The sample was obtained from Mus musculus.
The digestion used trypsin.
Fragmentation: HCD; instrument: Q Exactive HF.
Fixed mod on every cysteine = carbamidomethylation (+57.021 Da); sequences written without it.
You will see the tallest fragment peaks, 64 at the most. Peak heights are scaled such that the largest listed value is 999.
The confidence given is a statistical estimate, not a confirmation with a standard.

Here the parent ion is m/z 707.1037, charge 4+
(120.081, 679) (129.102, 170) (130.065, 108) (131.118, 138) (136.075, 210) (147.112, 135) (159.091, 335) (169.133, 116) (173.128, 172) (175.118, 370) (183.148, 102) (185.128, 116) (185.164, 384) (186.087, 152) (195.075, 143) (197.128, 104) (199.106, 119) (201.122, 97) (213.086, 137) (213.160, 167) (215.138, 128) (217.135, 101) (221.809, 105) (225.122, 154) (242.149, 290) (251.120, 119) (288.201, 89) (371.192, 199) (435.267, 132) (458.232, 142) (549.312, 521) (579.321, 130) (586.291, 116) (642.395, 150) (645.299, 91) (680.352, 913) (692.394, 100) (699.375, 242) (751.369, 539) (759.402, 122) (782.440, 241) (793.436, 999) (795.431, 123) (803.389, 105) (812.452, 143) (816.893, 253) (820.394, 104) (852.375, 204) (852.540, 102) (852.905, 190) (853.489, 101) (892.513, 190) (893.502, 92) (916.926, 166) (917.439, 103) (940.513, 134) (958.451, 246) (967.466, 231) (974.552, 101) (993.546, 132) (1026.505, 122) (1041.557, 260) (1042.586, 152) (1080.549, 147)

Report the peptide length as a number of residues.
The peptide is 26 residues long.

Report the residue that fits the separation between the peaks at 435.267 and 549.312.
A difference of 114.045 is observed; it matches asparagine (N), residue mass 114.043.

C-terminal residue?
Arginine (R)

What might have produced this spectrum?
LVGATHIVTGHNADDMAETVLMNFLR
Estimated confidence: very high

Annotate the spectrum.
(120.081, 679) [imm(F)] (129.102, 170) [unassigned] (130.065, 108) [unassigned] (131.118, 138) [unassigned] (136.075, 210) [unassigned] (147.112, 135) [unassigned] (159.091, 335) [unassigned] (169.133, 116) [unassigned] (173.128, 172) [internal VT-28] (175.118, 370) [y1] (183.148, 102) [unassigned] (185.128, 116) [unassigned] (185.164, 384) [a2] (186.087, 152) [internal NA] (195.075, 143) [unassigned] (197.128, 104) [unassigned] (199.106, 119) [unassigned] (201.122, 97) [internal VT] (213.086, 137) [unassigned] (213.160, 167) [b2] (215.138, 128) [unassigned] (217.135, 101) [unassigned] (221.809, 105) [unassigned] (225.122, 154) [unassigned] (242.149, 290) [unassigned] (251.120, 119) [unassigned] (288.201, 89) [y2] (371.192, 199) [unassigned] (435.267, 132) [y3] (458.232, 142) [unassigned] (549.312, 521) [y4] (579.321, 130) [b6] (586.291, 116) [unassigned] (642.395, 150) [unassigned] (645.299, 91) [b19^3] (680.352, 913) [y5] (692.394, 100) [b7] (699.375, 242) [unassigned] (751.369, 539) [b15^2] (759.402, 122) [unassigned] (782.440, 241) [unassigned] (793.436, 999) [y6] (795.431, 123) [unassigned] (803.389, 105) [unassigned] (812.452, 143) [unassigned] (816.893, 253) [b16^2] (820.394, 104) [unassigned] (852.375, 204) [unassigned] (852.540, 102) [unassigned] (852.905, 190) [unassigned] (853.489, 101) [unassigned] (892.513, 190) [b9] (893.502, 92) [unassigned] (916.926, 166) [b18^2] (917.439, 103) [unassigned] (940.513, 134) [unassigned] (958.451, 246) [b19-18^2] (967.466, 231) [b19^2] (974.552, 101) [unassigned] (993.546, 132) [y8] (1026.505, 122) [unassigned] (1041.557, 260) [unassigned] (1042.586, 152) [unassigned] (1080.549, 147) [unassigned]

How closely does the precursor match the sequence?
Error -5.1 ppm vs. calculated m/z 707.1073.

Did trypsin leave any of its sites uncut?
None were missed.